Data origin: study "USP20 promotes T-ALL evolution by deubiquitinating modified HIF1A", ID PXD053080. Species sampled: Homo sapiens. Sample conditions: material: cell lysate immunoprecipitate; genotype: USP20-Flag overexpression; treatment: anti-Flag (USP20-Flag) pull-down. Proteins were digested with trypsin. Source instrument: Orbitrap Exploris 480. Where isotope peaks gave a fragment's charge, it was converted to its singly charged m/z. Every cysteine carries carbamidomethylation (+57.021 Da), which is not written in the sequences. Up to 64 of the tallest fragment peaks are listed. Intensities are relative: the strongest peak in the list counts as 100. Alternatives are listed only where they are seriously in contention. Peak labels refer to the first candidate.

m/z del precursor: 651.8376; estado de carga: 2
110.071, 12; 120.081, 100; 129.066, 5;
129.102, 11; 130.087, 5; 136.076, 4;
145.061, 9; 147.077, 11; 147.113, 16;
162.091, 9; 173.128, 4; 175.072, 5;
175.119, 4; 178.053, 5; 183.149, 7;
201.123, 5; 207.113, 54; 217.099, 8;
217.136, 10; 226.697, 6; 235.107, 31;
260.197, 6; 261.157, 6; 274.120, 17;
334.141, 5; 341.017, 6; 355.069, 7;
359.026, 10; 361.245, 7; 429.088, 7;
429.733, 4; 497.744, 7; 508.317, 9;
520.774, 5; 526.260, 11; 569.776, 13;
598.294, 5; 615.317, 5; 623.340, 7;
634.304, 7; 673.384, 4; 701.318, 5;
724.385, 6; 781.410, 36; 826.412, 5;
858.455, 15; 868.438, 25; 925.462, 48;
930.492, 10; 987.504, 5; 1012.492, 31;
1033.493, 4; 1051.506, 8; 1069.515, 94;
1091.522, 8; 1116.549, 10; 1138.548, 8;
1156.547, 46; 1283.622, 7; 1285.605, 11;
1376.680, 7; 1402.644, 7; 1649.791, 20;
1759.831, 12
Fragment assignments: y1 +K 147.113 | y2 +N 261.157 | y6 673.384 | y8 +EQ 930.492 | b10 1156.547 | y1-H2O 129.102 | y1-NH3 130.087 | y9-H2O++ 520.774 | b10-H2O 1138.548 | a2 217.136
Hits:
#1 MLQEQLDAINK (35%)